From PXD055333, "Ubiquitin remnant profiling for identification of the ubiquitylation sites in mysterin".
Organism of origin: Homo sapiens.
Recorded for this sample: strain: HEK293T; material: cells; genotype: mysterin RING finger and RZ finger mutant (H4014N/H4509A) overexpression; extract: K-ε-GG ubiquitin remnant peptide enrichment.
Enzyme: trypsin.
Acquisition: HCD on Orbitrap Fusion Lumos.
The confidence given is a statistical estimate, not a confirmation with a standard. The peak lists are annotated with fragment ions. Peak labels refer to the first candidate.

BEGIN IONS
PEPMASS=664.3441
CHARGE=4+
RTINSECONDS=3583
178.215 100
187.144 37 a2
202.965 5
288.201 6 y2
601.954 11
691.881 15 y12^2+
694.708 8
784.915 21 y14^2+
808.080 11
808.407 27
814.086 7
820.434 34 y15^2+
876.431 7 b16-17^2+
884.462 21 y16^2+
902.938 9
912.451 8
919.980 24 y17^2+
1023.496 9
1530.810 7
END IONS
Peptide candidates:
* TIQC(+57.02)AK(+114.04)AQAGEGVRPSPMQLELR, 90%
PTMs: carbamidomethylation on C4 and a diglycine remnant of ubiquitin on K6
Formula: C110H188N36O36S2
Theoretical neutral mass: 2653.3428 Da
Protein: Pyridoxal kinase (PDXK, O00764)
Residues: 270-292
Protein's organism: Homo sapiens
Order not shown by the fragments: T1-K6, G10-E11, G12-E21, L22-R23